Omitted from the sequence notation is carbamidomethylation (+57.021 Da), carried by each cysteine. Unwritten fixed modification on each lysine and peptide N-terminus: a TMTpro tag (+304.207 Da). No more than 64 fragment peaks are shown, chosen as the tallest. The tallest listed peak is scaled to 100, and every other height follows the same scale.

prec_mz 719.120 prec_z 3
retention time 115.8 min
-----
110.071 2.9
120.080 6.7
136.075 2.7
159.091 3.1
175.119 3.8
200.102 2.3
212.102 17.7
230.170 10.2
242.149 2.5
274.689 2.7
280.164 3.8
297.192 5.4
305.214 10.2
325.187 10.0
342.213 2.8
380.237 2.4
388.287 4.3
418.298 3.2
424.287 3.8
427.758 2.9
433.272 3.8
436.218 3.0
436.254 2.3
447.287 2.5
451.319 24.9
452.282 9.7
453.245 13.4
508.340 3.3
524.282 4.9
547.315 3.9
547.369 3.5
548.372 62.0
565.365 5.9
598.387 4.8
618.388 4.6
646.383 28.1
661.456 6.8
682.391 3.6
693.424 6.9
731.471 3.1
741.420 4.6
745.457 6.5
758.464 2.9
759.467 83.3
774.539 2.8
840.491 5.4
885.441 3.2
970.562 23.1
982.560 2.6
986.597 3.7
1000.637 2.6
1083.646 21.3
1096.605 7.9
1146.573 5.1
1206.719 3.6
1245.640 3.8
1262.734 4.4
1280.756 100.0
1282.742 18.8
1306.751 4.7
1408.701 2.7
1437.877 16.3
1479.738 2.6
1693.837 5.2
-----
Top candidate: QGGVLPNIQAVLLPK (confidence 99%)
Modified residues: only the fixed ones
Molecular formula: C87[13C]14H173N21[15N]4O25
Matched intensity: 55%
Cleavage: one end was not made by the enzyme
Annotated peaks:
-----
110.071 2.9 ?
120.080 6.7 ?
136.075 2.7 ?
159.091 3.1 ?
175.119 3.8 ?
200.102 2.3 int(QA)
212.102 17.7 int(PN)
230.170 10.2 ?
242.149 2.5 int(IQ)
274.689 2.7 y2++
280.164 3.8 ?
297.192 5.4 ?
305.214 10.2 whole tag
325.187 10.0 int(LPN)
342.213 2.8 ?
380.237 2.4 ?
388.287 4.3 ?
418.298 3.2 ?
424.287 3.8 ?
427.758 2.9 ?
433.272 3.8 b1
436.218 3.0 ?
436.254 2.3 ?
447.287 2.5 ?
451.319 24.9 y1
452.282 9.7 ?
453.245 13.4 int(PNIQ)
508.340 3.3 ?
524.282 4.9 int(PNIQA)
547.315 3.9 b3
547.369 3.5 ?
548.372 62.0 y2
565.365 5.9 ?
598.387 4.8 ?
618.388 4.6 a4
646.383 28.1 b4
661.456 6.8 y3
682.391 3.6 ?
693.424 6.9 ?
731.471 3.1 a5
741.420 4.6 ?
745.457 6.5 ?
758.464 2.9 ?
759.467 83.3 b5
774.539 2.8 y4
840.491 5.4 ?
885.441 3.2 ?
970.562 23.1 b7
982.560 2.6 ?
986.597 3.7 ?
1000.637 2.6 ?
1083.646 21.3 b8
1096.605 7.9 ?
1146.573 5.1 ?
1206.719 3.6 ?
1245.640 3.8 ?
1262.734 4.4 ?
1280.756 100.0 ?
1282.742 18.8 b10
1306.751 4.7 ?
1408.701 2.7 ?
1437.877 16.3 ?
1479.738 2.6 ?
1693.837 5.2 ?
-----

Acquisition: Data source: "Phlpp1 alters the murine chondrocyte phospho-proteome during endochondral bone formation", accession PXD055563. The sample material stems from Mus musculus. Recorded for this sample: material: chondrocytes; extract: total protein (unenriched); fraction: 10. Proteolysis: trypsin. Spectrometer: Orbitrap Fusion Lumos.